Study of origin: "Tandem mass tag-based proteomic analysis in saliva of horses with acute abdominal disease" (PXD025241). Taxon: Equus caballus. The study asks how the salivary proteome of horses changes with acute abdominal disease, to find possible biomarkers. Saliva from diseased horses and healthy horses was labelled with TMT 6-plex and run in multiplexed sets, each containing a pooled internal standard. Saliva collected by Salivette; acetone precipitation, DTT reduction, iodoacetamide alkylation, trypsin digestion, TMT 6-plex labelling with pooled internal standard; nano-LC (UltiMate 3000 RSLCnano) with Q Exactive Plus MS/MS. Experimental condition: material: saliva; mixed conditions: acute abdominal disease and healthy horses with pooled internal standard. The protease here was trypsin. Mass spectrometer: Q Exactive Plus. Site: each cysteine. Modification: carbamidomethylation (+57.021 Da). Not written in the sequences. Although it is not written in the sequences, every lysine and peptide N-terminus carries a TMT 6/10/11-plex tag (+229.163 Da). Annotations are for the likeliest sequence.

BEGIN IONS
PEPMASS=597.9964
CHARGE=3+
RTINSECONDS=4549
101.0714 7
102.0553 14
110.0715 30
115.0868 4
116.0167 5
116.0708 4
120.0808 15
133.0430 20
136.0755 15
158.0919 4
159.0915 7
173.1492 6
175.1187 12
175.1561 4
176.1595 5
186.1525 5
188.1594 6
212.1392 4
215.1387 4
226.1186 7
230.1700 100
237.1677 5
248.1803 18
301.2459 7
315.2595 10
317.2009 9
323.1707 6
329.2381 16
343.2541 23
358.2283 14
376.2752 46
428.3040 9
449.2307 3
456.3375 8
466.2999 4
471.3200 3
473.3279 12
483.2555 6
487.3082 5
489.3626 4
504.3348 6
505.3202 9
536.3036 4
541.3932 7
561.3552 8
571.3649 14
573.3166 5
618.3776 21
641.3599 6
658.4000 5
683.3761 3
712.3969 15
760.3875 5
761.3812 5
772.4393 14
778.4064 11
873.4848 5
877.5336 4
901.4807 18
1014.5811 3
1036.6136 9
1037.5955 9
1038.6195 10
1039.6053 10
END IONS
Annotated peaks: imm Q = 101.0714 | imm E = 102.0553 | imm C(cam) = 133.0430 | whole tag = 230.1700 | a1 = 315.2595 | b1 = 343.2541 | y1 = 376.2752 | b2 = 456.3375 | y2-NH3 = 487.3082 | y2 = 504.3348 | y3 = 561.3552 | b3 = 571.3649 | y4 = 618.3776 | b4 = 658.4000 | y5-NH3 = 761.3812 | b5 = 772.4393 | y5 = 778.4064 | a6 = 873.4848 | b6 = 901.4807
Matches:
#1 ILDSNELCGGQK, secure
Precursor error: +4.0 ppm | Bond coverage: 11 of 11 | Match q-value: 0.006 | Species: Equus caballus | Residues the ladder does not order: none